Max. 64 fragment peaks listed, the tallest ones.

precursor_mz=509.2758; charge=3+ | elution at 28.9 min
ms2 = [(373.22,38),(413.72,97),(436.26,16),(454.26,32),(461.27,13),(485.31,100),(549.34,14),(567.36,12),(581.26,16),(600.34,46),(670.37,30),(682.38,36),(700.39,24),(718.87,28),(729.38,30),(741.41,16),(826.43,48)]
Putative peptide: EKITLDPEDPAAVK
Confidence: good
Molecular formula: C67H112N16O24
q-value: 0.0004
Order not shown by the fragments: E1-D6, P10-K14
Marked peaks: 413.72: y8^2 | 485.31: y5 | 567.36: b5-H2O | 581.26: internal-PEDPAA | 600.34: y6 | 682.38: b6-H2O | 700.39: b6 | 729.38: y7 | 826.43: y8

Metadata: The sample was prepared from Arabidopsis thaliana. The sample: strain: Col-0; time: 2.5 weeks growth; medium: soil, 16 hour photoperiod. The protease used was trypsin. Which instrument? Q Exactive.